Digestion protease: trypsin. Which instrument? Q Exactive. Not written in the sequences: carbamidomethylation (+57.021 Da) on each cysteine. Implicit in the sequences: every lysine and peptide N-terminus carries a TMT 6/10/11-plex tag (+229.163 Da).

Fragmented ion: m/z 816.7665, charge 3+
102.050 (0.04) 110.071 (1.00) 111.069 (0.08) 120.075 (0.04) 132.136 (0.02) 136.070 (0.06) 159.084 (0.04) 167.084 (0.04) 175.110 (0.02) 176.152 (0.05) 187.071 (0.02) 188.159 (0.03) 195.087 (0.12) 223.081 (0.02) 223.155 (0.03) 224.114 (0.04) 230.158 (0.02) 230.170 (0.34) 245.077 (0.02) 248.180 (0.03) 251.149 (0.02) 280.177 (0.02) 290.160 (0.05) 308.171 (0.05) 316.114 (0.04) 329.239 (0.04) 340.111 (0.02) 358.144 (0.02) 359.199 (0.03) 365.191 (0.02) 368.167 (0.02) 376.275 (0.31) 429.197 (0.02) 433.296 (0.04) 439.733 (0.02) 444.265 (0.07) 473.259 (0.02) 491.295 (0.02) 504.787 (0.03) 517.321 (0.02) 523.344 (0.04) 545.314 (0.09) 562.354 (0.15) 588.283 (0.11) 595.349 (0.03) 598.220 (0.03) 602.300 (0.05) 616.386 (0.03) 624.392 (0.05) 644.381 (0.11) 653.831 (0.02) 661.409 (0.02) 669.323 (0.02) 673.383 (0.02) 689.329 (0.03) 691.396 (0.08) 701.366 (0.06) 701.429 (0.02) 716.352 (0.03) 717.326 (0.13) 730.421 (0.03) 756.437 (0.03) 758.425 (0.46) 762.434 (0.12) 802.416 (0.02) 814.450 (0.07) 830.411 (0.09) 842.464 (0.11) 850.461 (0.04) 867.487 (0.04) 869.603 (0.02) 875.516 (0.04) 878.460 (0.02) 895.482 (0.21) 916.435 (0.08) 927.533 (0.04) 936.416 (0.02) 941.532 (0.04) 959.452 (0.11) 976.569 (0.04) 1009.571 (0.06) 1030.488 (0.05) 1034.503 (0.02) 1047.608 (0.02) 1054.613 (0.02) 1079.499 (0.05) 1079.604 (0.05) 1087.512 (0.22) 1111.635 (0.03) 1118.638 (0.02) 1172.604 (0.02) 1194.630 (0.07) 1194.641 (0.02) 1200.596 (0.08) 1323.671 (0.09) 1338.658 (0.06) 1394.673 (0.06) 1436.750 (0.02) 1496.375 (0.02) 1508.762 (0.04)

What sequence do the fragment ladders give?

Precursor m/z 816.7665, charge 3+, neutral mass 2447.278 Da.

The y series goes from the C-terminus, and its starting value is water plus a proton (19.018):
y1 376.275: +357.257 = K(+229.16)
y2 523.344: +147.069 = F
y3 624.392: +101.048 = T
y5 842.464: +218.072 = a gap (could be A + M(+15.99), or M + S, in either order)
y6 941.532: +99.068 = V
y7 1054.613: +113.081 = L/I
y8 1111.635: +57.022 = G
Last y -> MH+ (whole peptide): 1336.65 = a stretch of undetermined residues

b series | from N-terminus | start H+ (1.007):
b2 473.259: +472.252 = a gap (could be D + Q, or E + N, or G + W, after taking off the terminal +229.16, in either order)
b3 588.283: +115.024 = D
b4 717.326: +129.043 = E
b5 830.411: +113.085 = L/I
b6 959.452: +129.041 = E
b7 1030.488: +71.036 = A
b8 1087.512: +57.024 = G
b9 1200.596: +113.084 = L/I
b11 1394.673: +194.077 = a gap (could be G + H, in either order)

From b 1200.596, y 1111.635 and the neutral mass: 137.06 = H

Combined: [472.252]DELEAGLHGLV[218.072]TFK. These steps give only the mass of each gap. L = Leu or Ile.

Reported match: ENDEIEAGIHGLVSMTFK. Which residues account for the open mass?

- (+229.16)-EN: calculated 472.248, observed 472.252
- SM: calculated 218.073, observed 218.072
Whole peptide: calculated 2447.277 Da, measured 2447.278.

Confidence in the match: confident, 99%
Annotated peaks:
* 110.07 = imm. H
* 230.17 = intact tag
* 308.17 = int GIH
* 365.19 = int GIHG
* 376.28 = y1
* 473.26 = b2
* 523.34 = y2
* 588.28 = b3
* 624.39 = y3
* 689.33 = b11-NH3^2+
* 717.33 = b4
* 802.42 = a5
* 830.41 = b5
* 842.46 = y5
* 941.53 = y6
* 959.45 = b6
* 1030.49 = b7
* 1054.61 = y7
* 1087.51 = b8
* 1111.64 = y8
* 1172.60 = a9
* 1200.60 = b9
* 1394.67 = b11